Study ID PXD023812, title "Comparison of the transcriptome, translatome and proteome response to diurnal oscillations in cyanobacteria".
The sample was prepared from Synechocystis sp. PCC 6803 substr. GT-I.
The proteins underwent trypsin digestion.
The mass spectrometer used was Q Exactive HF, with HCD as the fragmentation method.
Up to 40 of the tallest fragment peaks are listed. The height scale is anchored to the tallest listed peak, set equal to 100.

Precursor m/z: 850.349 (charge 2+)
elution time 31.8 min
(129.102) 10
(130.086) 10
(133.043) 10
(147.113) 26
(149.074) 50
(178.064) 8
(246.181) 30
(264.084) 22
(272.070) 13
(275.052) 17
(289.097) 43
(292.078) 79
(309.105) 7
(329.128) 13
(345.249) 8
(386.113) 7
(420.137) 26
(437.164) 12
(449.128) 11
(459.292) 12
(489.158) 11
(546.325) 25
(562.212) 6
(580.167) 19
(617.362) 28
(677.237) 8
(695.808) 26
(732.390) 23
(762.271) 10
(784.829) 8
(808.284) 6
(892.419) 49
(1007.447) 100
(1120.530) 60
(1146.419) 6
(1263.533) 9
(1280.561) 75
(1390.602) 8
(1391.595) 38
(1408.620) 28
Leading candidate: MC(cam)QC(cam)LDC(cam)DASNVVK
Match confidence: firm, 99%
Modifications: carbamidomethylation on C2, carbamidomethylation on C4 and carbamidomethylation on C7 | Elemental formula: C65H110N20O25S4 | Share of listed intensity explained: 83% | Species: Synechocystis sp. | Residues the ladder does not order: none
Explained peaks:
(129.102) 10 <y1-18>
(130.086) 10 <y1-17>
(133.043) 10 <imm C(cam)>
(147.113) 26 <y1>
(149.074) 50 <?>
(178.064) 8 <?>
(246.181) 30 <y2>
(264.084) 22 <a2>
(272.070) 13 <?>
(275.052) 17 <?>
(289.097) 43 <internal C(cam)Q>
(292.078) 79 <b2>
(309.105) 7 <?>
(329.128) 13 <?>
(345.249) 8 <y3>
(386.113) 7 <?>
(420.137) 26 <b3>
(437.164) 12 <?>
(449.128) 11 <internal C(cam)QC(cam)>
(459.292) 12 <y4>
(489.158) 11 <?>
(546.325) 25 <y5>
(562.212) 6 <internal C(cam)QC(cam)L>
(580.167) 19 <b4>
(617.362) 28 <y6>
(677.237) 8 <?>
(695.808) 26 <y12-18^2>
(732.390) 23 <y7>
(762.271) 10 <?>
(784.829) 8 <y13^2>
(808.284) 6 <b6>
(892.419) 49 <y8>
(1007.447) 100 <y9>
(1120.530) 60 <y10>
(1146.419) 6 <?>
(1263.533) 9 <y11-17>
(1280.561) 75 <y11>
(1390.602) 8 <y12-18>
(1391.595) 38 <y12-17>
(1408.620) 28 <y12>